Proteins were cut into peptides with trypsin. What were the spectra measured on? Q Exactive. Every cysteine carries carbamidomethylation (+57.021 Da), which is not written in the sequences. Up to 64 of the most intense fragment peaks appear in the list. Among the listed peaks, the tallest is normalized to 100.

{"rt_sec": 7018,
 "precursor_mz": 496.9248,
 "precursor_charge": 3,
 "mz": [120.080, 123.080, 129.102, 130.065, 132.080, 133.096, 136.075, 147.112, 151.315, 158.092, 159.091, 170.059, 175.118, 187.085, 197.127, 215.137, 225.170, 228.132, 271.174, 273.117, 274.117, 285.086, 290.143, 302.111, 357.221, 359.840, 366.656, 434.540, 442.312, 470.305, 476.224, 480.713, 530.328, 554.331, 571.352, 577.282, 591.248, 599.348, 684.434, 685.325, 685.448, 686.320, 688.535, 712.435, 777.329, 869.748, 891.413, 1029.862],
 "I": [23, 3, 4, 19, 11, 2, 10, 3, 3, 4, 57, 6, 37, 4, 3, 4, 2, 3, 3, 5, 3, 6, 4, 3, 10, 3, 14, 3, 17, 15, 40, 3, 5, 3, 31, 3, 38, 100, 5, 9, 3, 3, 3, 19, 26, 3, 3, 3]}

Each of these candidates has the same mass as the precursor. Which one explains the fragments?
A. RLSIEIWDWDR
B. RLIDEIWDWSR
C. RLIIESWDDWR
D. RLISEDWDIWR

A

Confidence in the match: confident, 99%
Ions assigned:
158.092,y1-NH3
159.091,imm(W)
175.118,y1
273.117,y2-NH3
274.117,int WD-CO
290.143,y2
302.111,int WD
357.221,b3
442.312,a4
470.305,b4
476.224,y3
571.352,a5
591.248,y4
599.348,b5
684.434,a6
712.435,b6
777.329,y5